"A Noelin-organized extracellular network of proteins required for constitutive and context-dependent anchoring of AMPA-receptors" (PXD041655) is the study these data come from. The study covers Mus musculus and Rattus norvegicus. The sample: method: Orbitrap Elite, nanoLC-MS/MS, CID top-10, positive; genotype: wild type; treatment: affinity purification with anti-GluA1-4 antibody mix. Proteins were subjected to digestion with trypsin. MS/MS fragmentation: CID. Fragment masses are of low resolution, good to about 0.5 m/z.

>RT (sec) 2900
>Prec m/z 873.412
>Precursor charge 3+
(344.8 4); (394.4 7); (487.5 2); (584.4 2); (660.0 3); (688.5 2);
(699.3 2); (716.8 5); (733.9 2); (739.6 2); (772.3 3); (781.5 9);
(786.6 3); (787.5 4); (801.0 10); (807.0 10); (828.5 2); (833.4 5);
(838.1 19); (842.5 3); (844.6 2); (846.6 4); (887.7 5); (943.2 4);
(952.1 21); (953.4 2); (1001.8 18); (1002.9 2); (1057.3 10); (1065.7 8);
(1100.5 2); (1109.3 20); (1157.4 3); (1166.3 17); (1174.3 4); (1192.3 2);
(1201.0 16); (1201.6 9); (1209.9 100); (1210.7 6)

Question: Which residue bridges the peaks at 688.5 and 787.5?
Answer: The gap equals 99.0 and corresponds to valine (V), which has a residue mass of 99.1.

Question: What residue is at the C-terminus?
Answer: Arginine, i.e. R.

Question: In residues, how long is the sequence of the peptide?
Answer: Residues: 23.

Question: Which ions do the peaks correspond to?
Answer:
688.5 → y5
344.8 → y5++
787.5 → y6
394.4 → y6++
487.5 → y8++
660.0 → y11++
716.8 → y12++
781.5 → y13++
838.1 → y14++
887.7 → y15++
952.1 → y16++
1001.8 → y17++
1065.7 → y18++
1109.3 → y19++
1166.3 → y20++
1209.9 → y21++
807.0 → y21+++
844.6 → y22+++
1174.3 → b21++
943.2 → y16-H2O++
801.0 → y21-H2O+++
699.3 → b7-NH3
1201.0 → y21-H2O++ or y21-NH3++

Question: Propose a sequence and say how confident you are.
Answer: SISNSQVEVLENC(triox)GHSVVMERPR
Reliability: 0.85
Close rivals: none

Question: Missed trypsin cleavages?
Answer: There are none.

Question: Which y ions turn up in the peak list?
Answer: y5, y6, y8, y11, y12, y13, y14, y15, y16, y17, y18, y19, y20, y21 and y22.